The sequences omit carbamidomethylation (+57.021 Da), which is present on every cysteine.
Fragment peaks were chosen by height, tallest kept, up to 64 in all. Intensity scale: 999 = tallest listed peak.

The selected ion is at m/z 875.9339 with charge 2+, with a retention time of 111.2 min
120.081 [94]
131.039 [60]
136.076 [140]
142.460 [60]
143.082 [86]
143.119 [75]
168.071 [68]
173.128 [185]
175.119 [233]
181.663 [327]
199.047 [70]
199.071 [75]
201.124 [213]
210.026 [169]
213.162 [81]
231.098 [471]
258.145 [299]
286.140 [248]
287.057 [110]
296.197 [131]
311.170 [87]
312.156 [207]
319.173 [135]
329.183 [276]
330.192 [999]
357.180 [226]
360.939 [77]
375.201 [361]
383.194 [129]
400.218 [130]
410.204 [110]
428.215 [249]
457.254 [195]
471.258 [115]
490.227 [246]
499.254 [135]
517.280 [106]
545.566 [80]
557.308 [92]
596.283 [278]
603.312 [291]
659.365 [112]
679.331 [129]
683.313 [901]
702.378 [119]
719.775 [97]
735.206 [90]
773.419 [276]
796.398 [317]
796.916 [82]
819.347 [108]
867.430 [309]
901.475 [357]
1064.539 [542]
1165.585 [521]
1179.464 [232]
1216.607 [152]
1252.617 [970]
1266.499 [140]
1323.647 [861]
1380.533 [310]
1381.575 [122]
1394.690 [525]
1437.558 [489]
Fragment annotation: 175.119 y1; 375.201 y3; 490.227 y4; 603.312 y5; 702.378 y6; 773.419 y7; 901.475 y8; 1064.539 y9; 1165.585 y10; 1252.617 y11; 1323.647 y12; 1394.690 y13; 286.140 b3; 357.180 b4; 428.215 b5; 499.254 b6; 410.204 b5-H2O; 258.145 a3; 329.183 a4; 400.218 a5; 471.258 a6; 867.430 p-NH3(2+); 143.082 internal-AA; 213.162 internal-VI; 136.076 imm Y
Peptide: N[+0.9840]GLAAASTYQAVIDAER
Chance of being right: 98%
Other contenders: n/a
Modifications: deamidation on N1
Chemical formula: C74H119N21O28
Theoretical neutral mass: 1749.8533 Da
Explained intensity: 50%
Backbone bonds with an ion: 13 of 16
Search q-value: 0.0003
Organism: Mycobacterium tuberculosis
Neutral mass: 1749.853 Da
Stretches of unproven order: N1-L3, A15-E16

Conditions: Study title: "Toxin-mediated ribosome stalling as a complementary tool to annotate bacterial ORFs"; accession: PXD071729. The sample was taken from Mycobacterium tuberculosis H37Rv. The proteins had been digested by trypsin. What were the spectra measured on? Orbitrap Eclipse.